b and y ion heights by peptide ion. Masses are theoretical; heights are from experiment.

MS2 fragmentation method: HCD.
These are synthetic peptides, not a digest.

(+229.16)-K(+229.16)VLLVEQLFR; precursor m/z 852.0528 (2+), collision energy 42
175.119 : 100.0% (y1)
322.187 : 22.8% (y2)
435.271 : 12.0% (y3)
506.370 : 69.6% (b5++)
563.330 : 73.9% (y4)
570.891 : 100.0% (b6++)
587.428 : 94.6% (b1)
634.921 : 77.2% (b7++)
686.497 : 46.7% (b2)
691.463 : 8.7% (b8++)
692.373 : 14.1% (y5)
791.441 : 18.5% (y6)
799.581 : 58.7% (b3)
904.525 : 15.2% (y7)
912.665 : 51.1% (b4)
1011.733 : 25.0% (b5)
1017.609 : 25.0% (y8)
1116.678 : 29.4% (y9)
1140.776 : 32.6% (b6)
1268.834 : 12.0% (b7)

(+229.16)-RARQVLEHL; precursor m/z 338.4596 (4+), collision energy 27
132.102 : 19.0% (y1)
193.639 : 1.0% (b1++)
205.141 : 2.0% (b3+++)
247.828 : 4.0% (b4+++)
269.161 : 6.0% (y2)
280.850 : 5.0% (b5+++)
305.682 : 10.0% (y5++)
307.208 : 5.0% (b3++)
318.545 : 12.0% (b6+++)
361.559 : 100.0% (b7+++)
371.238 : 3.0% (b4++)
398.203 : 2.0% (y3)
407.246 : 30.0% (b8+++)
420.772 : 7.0% (b5++)
477.314 : 17.0% (b6++)
511.287 : 3.0% (y4)
541.835 : 93.0% (b7++)

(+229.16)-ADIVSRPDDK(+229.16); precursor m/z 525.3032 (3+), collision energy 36
301.207 : 12.0% (b1)
352.195 : 38.0% (y4++)
376.276 : 75.0% (y1)
416.234 : 79.0% (b2)
430.245 : 5.0% (y5++)
436.264 : 60.0% (b6++)
473.761 : 6.0% (y6++)
484.790 : 1.0% (b7++)
491.303 : 74.0% (y2)
523.296 : 5.0% (y7++)
529.318 : 59.0% (b3)
542.303 : 87.0% (b8++)
579.838 : 84.0% (y8++)
599.817 : 67.0% (b9++)
606.330 : 23.0% (y3)
628.387 : 41.0% (b4)
637.351 : 20.0% (y9++)
703.382 : 100.0% (y4)
715.419 : 16.0% (b5)
871.520 : 2.0% (b6)
946.516 : 2.0% (y6)

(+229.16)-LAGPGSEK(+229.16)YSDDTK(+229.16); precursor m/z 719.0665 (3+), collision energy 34
343.254 : 82.0% (b1)
376.276 : 20.0% (y1)
414.291 : 54.0% (b2)
471.313 : 31.0% (b3)
477.323 : 100.0% (y2)
592.350 : 49.0% (y3)
599.863 : 18.0% (b8++)
625.387 : 4.0% (b5)
657.869 : 22.0% (y7++)
681.395 : 11.0% (b9++)
707.377 : 12.0% (y4)
712.419 : 5.0% (b6)
722.390 : 3.0% (y8++)
724.911 : 7.0% (b10++)
765.906 : 3.0% (y9++)
782.425 : 29.0% (b11++)
794.409 : 20.0% (y5)
839.938 : 29.0% (b12++)
841.462 : 19.0% (b7)
842.943 : 17.0% (y11++)
871.454 : 18.0% (y12++)
890.462 : 3.0% (b13++)
906.973 : 23.0% (y13++)
957.473 : 9.0% (y6)

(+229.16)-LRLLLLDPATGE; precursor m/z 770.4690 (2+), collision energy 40
148.060 : 10.0% (y1)
205.082 : 11.0% (y2)
306.130 : 6.0% (y3)
343.254 : 2.0% (b1)
474.219 : 4.0% (y5)
476.349 : 9.0% (b6++)
499.355 : 4.0% (b2)
533.863 : 100.0% (b7++)
582.389 : 13.0% (b8++)
612.439 : 1.0% (b3)
617.908 : 6.0% (b9++)
725.523 : 5.0% (b4)
838.608 : 9.0% (b5)
951.692 : 5.0% (b6)
1066.719 : 31.0% (b7)
1234.808 : 1.0% (b9)

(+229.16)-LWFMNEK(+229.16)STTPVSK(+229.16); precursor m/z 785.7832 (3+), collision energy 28
330.218 : 3.1% (y4++)
343.254 : 64.6% (b1)
376.276 : 21.9% (y1)
463.308 : 22.9% (y2)
529.334 : 26.0% (b2)
562.376 : 4.2% (y3)
653.411 : 35.4% (y8++)
659.429 : 100.0% (y4)
676.402 : 16.7% (b3)
704.397 : 20.8% (b7++)
717.932 : 5.2% (y9++)
747.913 : 11.5% (b8++)
760.477 : 25.0% (y5)
774.953 : 19.8% (y10++)
798.436 : 31.2% (b9++)
807.443 : 9.4% (b4)
840.474 : 31.2% (y11++)
848.960 : 45.8% (b10++)
861.524 : 11.5% (y6)
914.008 : 16.7% (y12++)
947.021 : 7.3% (b12++)
948.556 : 14.6% (y7)
990.537 : 4.2% (b13++)
1007.048 : 27.1% (y13++)
1050.528 : 6.2% (b6)

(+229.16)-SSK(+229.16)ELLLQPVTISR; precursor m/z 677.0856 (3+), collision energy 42
175.119 : 42.0% (y1)
262.151 : 12.0% (y2)
317.202 : 11.0% (b1)
336.706 : 2.0% (y6++)
375.235 : 8.0% (y3)
381.250 : 6.0% (b3++)
404.234 : 4.0% (b2)
445.771 : 100.0% (b4++)
476.283 : 19.0% (y4)
502.313 : 97.0% (b5++)
558.855 : 100.0% (b6++)
575.351 : 11.0% (y5)
615.397 : 49.0% (b7++)
672.404 : 64.0% (y6)
679.426 : 43.0% (b8++)
761.492 : 3.0% (b3)
777.487 : 2.0% (b10++)
800.462 : 15.0% (y7)
890.535 : 8.0% (b4)
913.547 : 20.0% (y8)
928.069 : 5.0% (b13++)
1003.619 : 6.0% (b5)
1026.631 : 10.0% (y9)
1116.703 : 5.0% (b6)
1139.715 : 5.0% (y10)
1229.787 : 2.0% (b7)
1268.757 : 3.0% (y11)

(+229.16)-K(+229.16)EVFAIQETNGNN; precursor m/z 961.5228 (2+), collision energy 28
133.061 : 6.0% (y1)
247.104 : 10.0% (y2)
304.125 : 9.0% (y3)
418.168 : 13.0% (y4)
519.216 : 18.0% (y5)
573.868 : 16.0% (b6++)
587.428 : 16.0% (b1)
637.897 : 42.0% (b7++)
702.419 : 68.0% (b8++)
752.942 : 76.0% (b9++)
776.317 : 11.0% (y7)
809.964 : 50.0% (b10++)
815.539 : 13.0% (b3)
838.475 : 78.0% (b11++)
895.496 : 100.0% (b12++)
1033.645 : 33.0% (b5)
1146.729 : 52.0% (b6)
1274.787 : 32.0% (b7)
1403.830 : 26.0% (b8)

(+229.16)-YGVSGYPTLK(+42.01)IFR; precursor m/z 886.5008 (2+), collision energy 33
175.119 : 48.0% (y1)
322.187 : 15.0% (y2)
393.234 : 88.0% (b1)
435.271 : 10.0% (y3)
450.255 : 61.0% (b2)
549.323 : 78.0% (b3)
605.377 : 10.0% (y4)
636.355 : 42.0% (b4)
669.369 : 26.0% (b10++)
693.377 : 31.0% (b5)
718.461 : 8.0% (y5)
856.440 : 100.0% (b6)
916.561 : 90.0% (y7)
1054.541 : 15.0% (b8)
1079.625 : 12.0% (y8)
1136.646 : 35.0% (y9)
1167.625 : 17.0% (b9)
1223.678 : 75.0% (y10)
1322.747 : 16.0% (y11)
1337.730 : 20.0% (b10)
1379.768 : 64.0% (y12)
1450.814 : 13.0% (b11)
1597.883 : 11.0% (b12)

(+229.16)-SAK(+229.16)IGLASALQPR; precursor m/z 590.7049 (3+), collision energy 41
175.119 : 27.0% (y1)
272.172 : 40.0% (y2)
317.202 : 23.0% (b1)
373.252 : 30.0% (b3++)
388.239 : 16.0% (b2)
400.230 : 12.0% (y3)
429.794 : 16.0% (b4++)
458.305 : 49.0% (b5++)
513.314 : 13.0% (y4)
514.847 : 43.0% (b6++)
550.366 : 55.0% (b7++)
584.352 : 13.0% (y5)
593.882 : 100.0% (b8++)
629.400 : 67.0% (b9++)
671.383 : 21.0% (y6)
685.942 : 15.0% (b10++)
691.938 : 8.0% (y11++)
727.456 : 11.0% (y12++)
742.421 : 27.0% (y7)
745.497 : 4.0% (b3)
749.971 : 6.0% (b11++)
798.498 : 6.0% (b12++)
855.505 : 11.0% (y8)
858.581 : 1.0% (b4)
912.526 : 47.0% (y9)
915.603 : 3.0% (b5)
1025.610 : 22.0% (y10)
1186.756 : 3.0% (b8)
1257.793 : 2.0% (b9)